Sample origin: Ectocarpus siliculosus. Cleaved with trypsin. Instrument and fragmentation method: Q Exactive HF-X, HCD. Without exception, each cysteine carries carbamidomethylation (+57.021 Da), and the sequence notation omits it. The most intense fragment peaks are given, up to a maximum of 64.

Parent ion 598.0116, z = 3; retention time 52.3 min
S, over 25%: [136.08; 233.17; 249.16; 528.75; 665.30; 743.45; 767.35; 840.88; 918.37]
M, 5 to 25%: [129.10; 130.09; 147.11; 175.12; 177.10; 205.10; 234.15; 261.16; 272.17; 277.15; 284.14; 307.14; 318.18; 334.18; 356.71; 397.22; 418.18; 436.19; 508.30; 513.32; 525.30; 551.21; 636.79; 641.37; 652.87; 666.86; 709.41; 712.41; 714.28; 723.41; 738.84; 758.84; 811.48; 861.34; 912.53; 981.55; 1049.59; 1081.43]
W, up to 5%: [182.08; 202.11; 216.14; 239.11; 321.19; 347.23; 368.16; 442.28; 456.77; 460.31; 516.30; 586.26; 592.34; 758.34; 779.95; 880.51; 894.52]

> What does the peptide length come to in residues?
16 amino acid residues.

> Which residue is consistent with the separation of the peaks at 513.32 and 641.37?
They sit 128.05 apart, and that matches glutamine (Q) (residue mass 128.06).

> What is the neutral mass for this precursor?
The value is 1791.013 Da, the product of (m/z − 1.00728) and 3.

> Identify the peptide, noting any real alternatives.
- RLTAAQAVTHPWLLSK 99%

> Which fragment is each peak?
- y1-H2O, 129.10
- y1-NH3, 130.09
- y1, 147.11
- y2-H2O, 216.14
- y2, 234.15
- b6++, 321.19
- y3, 347.23
- b7++, 356.71
- PWL internal, 397.22
- b4, 442.28
- b9++, 456.77
- y4, 460.31
- b5, 513.32
- b10-H2O++, 516.30
- b10++, 525.30
- precursor-NH3+++, 592.34
- b6, 641.37
- b12++, 666.86
- b7, 712.41
- b13++, 723.41
- y6, 743.45
- b14++, 779.95
- b8, 811.48
- y7, 880.51
- b9-H2O, 894.52
- b9, 912.53
- y8, 981.55
- b10, 1049.59
Probable co-eluting peptide: IYGFYDECK (2+), giving b2 277.15, y2 307.14, b3 334.18, y3 436.19, y4 551.21, y5 714.28, y6 861.34, y7 918.37, y8 1081.43